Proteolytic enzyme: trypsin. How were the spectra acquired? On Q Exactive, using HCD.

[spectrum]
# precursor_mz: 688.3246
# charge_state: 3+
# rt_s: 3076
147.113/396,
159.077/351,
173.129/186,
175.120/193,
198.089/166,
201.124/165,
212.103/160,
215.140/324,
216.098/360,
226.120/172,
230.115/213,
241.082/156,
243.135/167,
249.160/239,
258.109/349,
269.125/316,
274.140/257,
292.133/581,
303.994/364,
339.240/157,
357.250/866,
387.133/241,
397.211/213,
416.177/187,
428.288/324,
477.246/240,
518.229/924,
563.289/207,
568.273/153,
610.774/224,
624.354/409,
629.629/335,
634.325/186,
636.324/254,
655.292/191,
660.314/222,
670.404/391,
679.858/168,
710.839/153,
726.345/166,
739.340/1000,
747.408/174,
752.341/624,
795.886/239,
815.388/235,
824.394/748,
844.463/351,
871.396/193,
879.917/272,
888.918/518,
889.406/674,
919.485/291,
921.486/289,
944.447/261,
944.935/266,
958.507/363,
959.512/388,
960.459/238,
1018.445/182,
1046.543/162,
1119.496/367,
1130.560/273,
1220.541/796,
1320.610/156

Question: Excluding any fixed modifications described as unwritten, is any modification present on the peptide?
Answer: Yes, report carbamidomethylation on C18.

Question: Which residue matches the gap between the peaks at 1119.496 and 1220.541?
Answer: Between the peaks lies a gap of 101.045, matching threonine (T), for which the residue mass is 101.048.

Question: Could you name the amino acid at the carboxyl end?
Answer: Leucine or isoleucine, L/I.

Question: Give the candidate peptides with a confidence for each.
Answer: ASQEGLGTVTTEHPHPEC(cam)L, probability 99%

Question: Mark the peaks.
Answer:
m/z 739.340: y13^2
m/z 518.229: y4
m/z 1220.541: y10
m/z 824.394: y15^2
m/z 889.406: y7
m/z 752.341: y6
m/z 292.133: y2
m/z 888.918: y16^2
m/z 1119.496: y9
m/z 216.098: SQ internal
m/z 159.077: b2
m/z 258.109: QE internal
m/z 269.125: b3-18
m/z 879.917: y16-18^2
m/z 944.447: y17-17^2
m/z 387.133: PEC(cam) internal
m/z 795.886: y14^2
m/z 815.388: y15-18^2
m/z 610.774: y10^2
m/z 660.314: y11^2
m/z 230.115: QE-28 internal
m/z 871.396: y7-18
m/z 655.292: y5
m/z 416.177: b4
m/z 173.129: TV-28 internal
m/z 1018.445: y8
m/z 198.089: SQ-18 internal
m/z 726.345: b8-18
m/z 201.124: TV internal
m/z 710.839: y12^2
m/z 568.273: b6-18

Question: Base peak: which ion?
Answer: The m/z 739.340 peak is y13^2, meaning the last 13 residues (GTVTTEHPHPECL), charge 2+.

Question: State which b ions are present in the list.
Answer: b2 and b4.

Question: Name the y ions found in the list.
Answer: y2, y4, y5, y6, y7, y8, y9, y10, y11, y12, y13, y14, y15 and y16.

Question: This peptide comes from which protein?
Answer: Golgin A3 (GOLGA3, A0AAA9SFD3), residues 1478 to 1496.